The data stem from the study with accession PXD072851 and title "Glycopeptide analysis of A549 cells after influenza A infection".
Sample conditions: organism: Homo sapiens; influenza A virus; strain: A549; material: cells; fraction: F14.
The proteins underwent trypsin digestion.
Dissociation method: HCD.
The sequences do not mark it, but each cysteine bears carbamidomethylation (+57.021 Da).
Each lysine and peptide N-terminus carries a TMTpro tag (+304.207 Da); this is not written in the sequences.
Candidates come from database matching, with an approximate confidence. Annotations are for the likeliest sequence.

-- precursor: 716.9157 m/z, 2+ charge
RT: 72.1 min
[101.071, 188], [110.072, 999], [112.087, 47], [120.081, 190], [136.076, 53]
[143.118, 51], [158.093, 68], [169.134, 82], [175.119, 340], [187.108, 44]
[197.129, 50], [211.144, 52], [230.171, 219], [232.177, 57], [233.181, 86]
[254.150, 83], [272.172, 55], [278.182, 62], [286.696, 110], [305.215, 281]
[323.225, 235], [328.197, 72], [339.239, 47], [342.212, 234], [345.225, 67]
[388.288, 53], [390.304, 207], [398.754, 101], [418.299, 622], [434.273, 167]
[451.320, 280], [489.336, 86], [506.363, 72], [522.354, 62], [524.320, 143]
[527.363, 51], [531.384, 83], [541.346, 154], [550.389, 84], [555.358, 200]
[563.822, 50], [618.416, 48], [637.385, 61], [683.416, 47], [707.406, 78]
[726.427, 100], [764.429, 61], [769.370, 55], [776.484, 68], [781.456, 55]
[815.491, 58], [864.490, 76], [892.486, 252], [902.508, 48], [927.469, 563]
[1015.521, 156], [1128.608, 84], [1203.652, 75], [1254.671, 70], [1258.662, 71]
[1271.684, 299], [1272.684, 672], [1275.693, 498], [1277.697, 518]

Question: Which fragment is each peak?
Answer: 175.12 [y(1) +R]; 345.23 [y(3) +GL]; 541.35 [y(5) +PV]; 726.43 [y(7) +GQ]; 418.30 [b(1) +L]; 489.34 [b(2) +A]; 707.41 [b(3) +W[Dioxidation]]; 764.43 [b(4) +G]; 892.49 [b(5) +Q]; 158.09 [y(1)-NH3]; 328.20 [y(3)-NH3]; 524.32 [y(5)-NH3]; 927.47 [y(8)-NH3]; 1128.61 [b(8)-NH3]; 390.30 [a(1)]; 864.49 [a(5)]; 254.15 [internal PVG]; 101.07 [imm(Q)]; 112.09 [imm(R-NH3)]; 305.22 [whole tag]

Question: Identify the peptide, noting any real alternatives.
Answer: LAW[Dioxidation]GQPVGLR, 0.90

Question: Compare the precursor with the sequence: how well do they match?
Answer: m/z (calc) = 716.9152; error = +0.7 ppm.

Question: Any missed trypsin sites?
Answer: No missed cleavages.